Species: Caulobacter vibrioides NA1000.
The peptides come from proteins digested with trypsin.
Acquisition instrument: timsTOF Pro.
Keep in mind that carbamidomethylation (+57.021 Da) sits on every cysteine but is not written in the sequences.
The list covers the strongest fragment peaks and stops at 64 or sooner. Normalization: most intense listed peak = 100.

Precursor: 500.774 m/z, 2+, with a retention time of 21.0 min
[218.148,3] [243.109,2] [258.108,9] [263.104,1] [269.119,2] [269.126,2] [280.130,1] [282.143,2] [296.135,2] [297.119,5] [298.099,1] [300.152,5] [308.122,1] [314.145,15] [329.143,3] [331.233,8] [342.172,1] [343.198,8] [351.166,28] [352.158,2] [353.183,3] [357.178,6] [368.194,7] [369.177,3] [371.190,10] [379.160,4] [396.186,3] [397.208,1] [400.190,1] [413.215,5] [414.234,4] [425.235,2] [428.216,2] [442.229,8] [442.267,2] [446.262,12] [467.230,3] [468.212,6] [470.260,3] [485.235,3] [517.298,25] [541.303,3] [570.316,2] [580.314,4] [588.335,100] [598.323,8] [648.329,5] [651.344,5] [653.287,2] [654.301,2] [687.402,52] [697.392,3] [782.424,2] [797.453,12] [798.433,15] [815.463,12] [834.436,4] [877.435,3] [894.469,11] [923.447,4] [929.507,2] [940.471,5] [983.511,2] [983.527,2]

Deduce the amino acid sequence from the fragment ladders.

For the precursor at m/z 500.774 in charge state 2+, the neutral mass is 999.533 Da.

Take water plus a proton (19.018) as the start and read the y series from the C-terminus:
y2 218.148: +199.130 = a gap that could be A + K
y3 331.233: +113.085 = L/I
y4 446.262: +115.029 = D
y5 517.298: +71.036 = A
y6 588.335: +71.037 = A
y7 687.402: +99.067 = V
y8 815.463: +128.061 = Q
y9 929.507: +114.044 = N
Gap between the last y ion and the whole peptide (MH+): 71.03 = A

We read the b series from the N-terminus, starting from a proton (1.007):
b ion 314.145: +313.138 = a stretch of undetermined residues
b ion 413.215: +99.070 = V

From these steps alone: ANQVAADL[199.130]. L stands for leucine or isoleucine, which have the same mass.

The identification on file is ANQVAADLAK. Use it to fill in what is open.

199.130 = AK (calculated 199.132)
Calculated mass 999.535 Da; observed 999.533 Da.

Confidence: near certain
What each peak is: [(588.335, "y6"), (687.402, "y7"), (517.298, "y5"), (798.433, "y8-NH3"), (314.145, "b3"), (815.463, "y8"), (446.262, "y4"), (797.453, "y8-H2O"), (371.190, "internal AADL"), (258.108, "internal AAD"), (331.233, "y3"), (357.178, "internal VAAD"), (413.215, "b4"), (297.119, "b3-NH3"), (396.186, "b4-NH3"), (218.148, "y2"), (467.230, "b5-NH3"), (243.109, "internal NQ"), (653.287, "b7-NH3"), (296.135, "b3-H2O"), (929.507, "y9")]